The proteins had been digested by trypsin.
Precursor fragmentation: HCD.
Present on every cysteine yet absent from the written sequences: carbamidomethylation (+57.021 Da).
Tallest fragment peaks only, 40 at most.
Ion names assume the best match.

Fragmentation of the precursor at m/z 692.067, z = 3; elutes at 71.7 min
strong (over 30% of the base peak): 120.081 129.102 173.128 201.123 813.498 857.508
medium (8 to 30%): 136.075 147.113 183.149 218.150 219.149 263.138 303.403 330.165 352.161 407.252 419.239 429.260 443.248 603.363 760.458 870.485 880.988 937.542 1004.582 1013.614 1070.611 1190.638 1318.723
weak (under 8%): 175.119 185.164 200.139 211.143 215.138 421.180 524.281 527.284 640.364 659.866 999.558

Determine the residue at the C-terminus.
Lysine, i.e. K.

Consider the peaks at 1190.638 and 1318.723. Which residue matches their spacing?
It works out to 128.085, which fits lysine (K) (residue mass 128.095).

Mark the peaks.
147.113 y1, 218.150 y2, 760.458 y7, 857.508 y8, 429.260 y8++, 1004.582 y9, 1190.638 y11, 1318.723 y12, 659.866 y12++, 880.988 y16++, 937.542 y17++, 201.123 b2, 999.558 b9, 1070.611 b10, 129.102 y1-H2O, 200.139 y2-H2O, 173.128 a2, 330.165 internal-SLE, 443.248 internal-ISLE, 527.284 internal-PSTQL, 640.364 internal-PSTQLI, 120.081 Imm-F

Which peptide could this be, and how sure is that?
1. TVISLEIKDAFPSTQLIAK (0.99)

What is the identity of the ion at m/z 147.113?
Peak at m/z 147.113, assigned y1: the last residue (K), charge 1+.